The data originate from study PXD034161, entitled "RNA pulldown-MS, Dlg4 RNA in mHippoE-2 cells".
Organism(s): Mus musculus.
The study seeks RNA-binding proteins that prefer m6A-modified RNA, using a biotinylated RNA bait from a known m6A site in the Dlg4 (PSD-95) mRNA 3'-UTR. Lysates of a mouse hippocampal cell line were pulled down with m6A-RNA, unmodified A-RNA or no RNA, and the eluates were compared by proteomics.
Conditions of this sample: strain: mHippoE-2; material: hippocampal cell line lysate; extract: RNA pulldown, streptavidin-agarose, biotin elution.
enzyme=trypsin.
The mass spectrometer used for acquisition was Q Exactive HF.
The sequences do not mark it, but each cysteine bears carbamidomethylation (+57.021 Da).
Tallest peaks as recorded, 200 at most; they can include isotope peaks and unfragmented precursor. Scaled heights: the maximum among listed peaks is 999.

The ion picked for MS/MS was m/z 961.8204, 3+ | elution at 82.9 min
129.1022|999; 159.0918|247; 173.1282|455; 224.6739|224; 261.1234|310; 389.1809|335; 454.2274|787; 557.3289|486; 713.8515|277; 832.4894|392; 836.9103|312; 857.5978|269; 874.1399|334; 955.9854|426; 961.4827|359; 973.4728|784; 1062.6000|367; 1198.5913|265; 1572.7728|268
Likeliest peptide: LKGGTNAEMAPQIDYTMMVFKPIAEK
Chance of being right: 0.90
Mods: none
Monoisotopic mass: 2882.4380 Da
Precursor error: +0.5 ppm
Share of listed intensity explained: 64%
Bond coverage: 7 of 25
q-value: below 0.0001
Source protein: RNA 3'-terminal phosphate cyclase (RtcA, Q9D7H3)
Precursor neutral mass: 2882.439 Da
Order taken from the database: L1-A10, P11-Q12, Y15-M17, M18-V19, F20-K21, P22-K26
Fragment assignments: y1-H2O (129.1022), internal PQID (454.2274), y5 (557.3289), b14++ (713.8515), y7 (832.4894), y16++ (955.9854), b10 (973.4728), y9 (1062.6000), b12 (1198.5913), y13 (1572.7728)